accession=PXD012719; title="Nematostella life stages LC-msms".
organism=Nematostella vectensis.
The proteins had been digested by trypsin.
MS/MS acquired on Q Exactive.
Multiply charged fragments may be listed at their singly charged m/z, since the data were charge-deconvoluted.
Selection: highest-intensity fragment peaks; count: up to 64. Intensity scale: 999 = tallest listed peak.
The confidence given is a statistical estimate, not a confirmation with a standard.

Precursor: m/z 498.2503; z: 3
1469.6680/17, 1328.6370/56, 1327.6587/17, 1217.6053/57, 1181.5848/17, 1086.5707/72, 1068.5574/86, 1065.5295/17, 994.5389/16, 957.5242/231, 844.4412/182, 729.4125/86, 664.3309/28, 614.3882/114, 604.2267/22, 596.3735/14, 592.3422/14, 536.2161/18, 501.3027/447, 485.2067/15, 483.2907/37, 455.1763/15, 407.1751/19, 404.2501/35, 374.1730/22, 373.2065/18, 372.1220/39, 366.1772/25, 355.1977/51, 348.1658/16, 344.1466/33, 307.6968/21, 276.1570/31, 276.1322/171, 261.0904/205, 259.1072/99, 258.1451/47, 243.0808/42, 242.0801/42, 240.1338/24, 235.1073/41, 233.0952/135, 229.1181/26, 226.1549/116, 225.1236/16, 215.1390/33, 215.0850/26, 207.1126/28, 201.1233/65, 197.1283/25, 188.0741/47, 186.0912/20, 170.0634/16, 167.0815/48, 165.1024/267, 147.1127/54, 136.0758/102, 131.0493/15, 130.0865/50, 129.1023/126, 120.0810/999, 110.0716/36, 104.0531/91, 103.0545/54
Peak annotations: 147.11 [y1 +K]; 276.16 [y2 +E]; 404.25 [y3 +K]; 501.30 [y4 +P]; 614.39 [y5 +L]; 307.70 [y5^2]; 729.41 [y6 +D]; 844.44 [y7 +D]; 957.52 [y8 +L]; 1086.57 [y9 +E]; 276.13 [b2 +FQ]; 407.18 [b3 +M]; 536.22 [b4 +E]; 129.10 [y1-H2O]; 130.09 [y1-NH3]; 258.15 [y2-H2O]; 483.29 [y4-H2O]; 596.37 [y5-H2O]; 1068.56 [y9-H2O]; 1327.66 [y11-H2O]; 664.33 [y11-H2O^2]; 259.11 [b2-NH3]; 201.12 [internal LD-CO]; 226.15 [internal PK]; 229.12 [internal LD]; 233.10 [internal ME-CO]; 243.08 [internal ME-H2O]; 261.09 [internal ME]; 344.15 [internal LDD]; 355.20 [internal PKE]; 374.17 [internal MEL]; 104.05 [imm M]; 120.08 [imm F]
Ranked matches:
  FQMELDDLPKEK (0.99)
Chemical formula: C66H105N15O22S
Calculated monoisotopic mass: 1491.7279 Da
Backbone bonds with an ion: 10 of 11
From protein: Mitogen-activated protein kinase (NEMVEDRAFT_v1g116697, A7SFQ0)
Protein positions: 327-338